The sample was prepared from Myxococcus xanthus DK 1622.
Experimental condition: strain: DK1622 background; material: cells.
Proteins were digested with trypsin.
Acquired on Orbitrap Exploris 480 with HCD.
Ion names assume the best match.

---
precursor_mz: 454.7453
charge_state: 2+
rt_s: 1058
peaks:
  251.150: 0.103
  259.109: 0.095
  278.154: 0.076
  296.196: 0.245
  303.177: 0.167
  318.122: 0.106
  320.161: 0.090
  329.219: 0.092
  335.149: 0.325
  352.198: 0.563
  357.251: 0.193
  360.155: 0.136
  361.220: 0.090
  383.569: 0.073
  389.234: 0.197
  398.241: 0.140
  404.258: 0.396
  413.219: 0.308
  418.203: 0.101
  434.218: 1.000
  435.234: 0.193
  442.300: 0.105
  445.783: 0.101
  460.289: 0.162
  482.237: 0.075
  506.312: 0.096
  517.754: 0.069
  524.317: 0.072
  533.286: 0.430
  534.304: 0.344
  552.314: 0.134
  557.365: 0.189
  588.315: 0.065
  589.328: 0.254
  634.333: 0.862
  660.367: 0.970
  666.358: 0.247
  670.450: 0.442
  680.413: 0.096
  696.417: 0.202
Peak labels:
- y3 +VSR, 361.220
- y4 +V, 460.289
- y5 +E, 589.328
- y6 +A, 660.367
- b3 +TFA, 320.161
Candidate: TFAEVVSR
Confidence in the match: 99%
Modifications: none
Elemental formula: C40H65N11O13
Precursor mass error: -0.3 ppm
Bond coverage: 4 of 7
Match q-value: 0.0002
Precursor neutral mass: 907.476 Da